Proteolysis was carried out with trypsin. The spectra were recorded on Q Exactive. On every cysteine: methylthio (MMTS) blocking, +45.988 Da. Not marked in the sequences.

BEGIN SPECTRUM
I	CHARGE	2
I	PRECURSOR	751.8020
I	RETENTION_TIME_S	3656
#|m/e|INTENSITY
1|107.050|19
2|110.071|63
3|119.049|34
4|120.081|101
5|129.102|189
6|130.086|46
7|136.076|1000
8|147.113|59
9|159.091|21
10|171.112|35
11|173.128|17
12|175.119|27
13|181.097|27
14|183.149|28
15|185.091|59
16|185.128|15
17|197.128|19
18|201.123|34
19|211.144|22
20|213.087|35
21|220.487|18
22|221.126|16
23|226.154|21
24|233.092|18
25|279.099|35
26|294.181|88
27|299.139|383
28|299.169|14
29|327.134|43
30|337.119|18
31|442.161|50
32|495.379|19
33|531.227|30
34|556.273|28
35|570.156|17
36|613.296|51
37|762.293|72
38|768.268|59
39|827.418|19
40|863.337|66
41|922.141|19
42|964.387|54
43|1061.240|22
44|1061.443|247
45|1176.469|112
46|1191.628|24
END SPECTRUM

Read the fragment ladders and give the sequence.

For the precursor at m/z 751.8020 in charge state 2+, the neutral mass is 1501.589 Da.

The y series is read from the C-terminus and starts from water plus a proton (19.018):
y1 147.113: +128.095 = K
y2 294.181: +147.068 = F
y4 556.273: +262.092 = a gap consistent with C(+45.99) + L/I, or D + F, or M + M
y5 613.296: +57.023 = G
y6 762.293: +148.997 = C(+45.99)
y7 863.337: +101.044 = T
y8 964.387: +101.050 = T
y9 1061.443: +97.056 = P
y10 1176.469: +115.026 = D
Final y -> MH+: 326.13 = a mass that would fit Y + Y

b ions in order from the N-terminus, measured from a proton (1.007):
b2 327.134: +326.127 = a mass that would fit Y + Y
b3 442.161: +115.027 = D

Result: <326.127>DPTTCG<262.092>FK, incomplete where a mass is shown.

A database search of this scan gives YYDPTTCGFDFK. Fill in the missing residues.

The gap of 326.127 is YY, calculated 326.127.
The gap of 262.092 is FD, calculated 262.095.
Peptide mass: 1501.589 Da (calculated).

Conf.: 99%
Peak annotations:
y1	147.113
y2	294.181
y4	556.273
y5	613.296
y6	762.293
y7	863.337
y8	964.387
y9	1061.443
y9(2+)	531.227
y10	1176.469
b2	327.134
b3	442.161
y1-18	129.102
y1-17	130.086
a2	299.139
internal-DP-28	185.091
internal-DP	213.087
internal-YD	279.099
imm. F	120.081
imm. Y	136.076